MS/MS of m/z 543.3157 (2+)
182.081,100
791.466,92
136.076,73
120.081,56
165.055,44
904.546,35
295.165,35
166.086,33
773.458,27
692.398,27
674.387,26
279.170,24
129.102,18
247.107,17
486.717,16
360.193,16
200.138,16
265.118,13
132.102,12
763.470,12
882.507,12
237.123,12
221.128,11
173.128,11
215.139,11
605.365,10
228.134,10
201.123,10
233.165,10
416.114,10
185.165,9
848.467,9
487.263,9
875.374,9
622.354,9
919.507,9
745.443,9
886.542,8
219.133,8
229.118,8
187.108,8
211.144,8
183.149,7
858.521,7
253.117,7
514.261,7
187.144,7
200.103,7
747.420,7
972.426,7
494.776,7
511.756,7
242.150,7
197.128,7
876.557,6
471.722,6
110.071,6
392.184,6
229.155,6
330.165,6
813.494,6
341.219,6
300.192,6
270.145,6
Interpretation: KLYSLSVLY, probability 0.99
Modified residues: none; Calculated monoisotopic mass: 1084.6168 Da; Backbone bonds with an ion: 4 of 8; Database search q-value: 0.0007; Protein: Synaptobrevin homolog YKT6 (YKT6, O15498); Neutral mass: 1084.617 Da
What each peak is:
136.076	immonium Y
173.128	int. SL-CO
182.081	y(1)
187.108	int. SV
201.123	int. SL
295.165	y(2)
300.192	int. LSV
605.365	b(5)
674.387	b(6)-H2O
692.398	b(6)
763.470	a(7)
773.458	b(7)-H2O
791.466	b(7)
876.557	a(8)
886.542	b(8)-H2O
904.546	b(8)

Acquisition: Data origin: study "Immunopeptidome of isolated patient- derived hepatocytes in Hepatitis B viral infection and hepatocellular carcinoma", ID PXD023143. organism=Homo sapiens. Conditions of this sample: extract: HLA-I bound peptides (immunoprecipitation). The peptides under study were measured in the absence of a protease digestion step. Instrument: Orbitrap Fusion Lumos, HCD.